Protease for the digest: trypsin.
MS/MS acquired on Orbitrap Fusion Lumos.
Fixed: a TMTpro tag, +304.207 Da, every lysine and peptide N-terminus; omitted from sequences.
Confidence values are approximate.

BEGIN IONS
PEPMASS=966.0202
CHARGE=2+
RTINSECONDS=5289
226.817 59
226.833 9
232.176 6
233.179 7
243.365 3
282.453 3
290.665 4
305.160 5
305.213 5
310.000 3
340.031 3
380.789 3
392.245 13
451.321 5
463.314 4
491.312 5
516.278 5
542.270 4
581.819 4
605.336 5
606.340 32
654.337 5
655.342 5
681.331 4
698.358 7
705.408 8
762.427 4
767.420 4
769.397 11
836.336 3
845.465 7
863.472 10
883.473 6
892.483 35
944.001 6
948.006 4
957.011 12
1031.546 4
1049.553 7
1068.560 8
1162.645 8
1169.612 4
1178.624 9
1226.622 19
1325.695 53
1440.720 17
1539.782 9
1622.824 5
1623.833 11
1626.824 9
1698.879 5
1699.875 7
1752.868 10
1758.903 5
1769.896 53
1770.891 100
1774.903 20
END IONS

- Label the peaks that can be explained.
  542.270 y4 | 698.358 y6 +GV | 769.397 y7 +A | 1068.560 y9 +WI | 1169.612 y10 +T | 1226.622 y11 +G | 1325.695 y12 +V | 1440.720 y13 +D | 1539.782 y14 +V | 392.245 b1 +S | 491.312 b2 +V | 606.340 b3 +D | 705.408 b4 +V | 762.427 b5 +G | 863.472 b6 +T | 1049.553 b7 +W | 1162.645 b8 +I | 883.473 b14++ | 305.160 y2-NH3 | 681.331 y6-NH3 | 845.465 b6-H2O | 1031.546 b7-H2O | 463.314 a2 | 957.011 p-H2O++ | 305.213 intact tag

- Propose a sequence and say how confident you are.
  1) SVDVGTWIAGVGYRF - 99%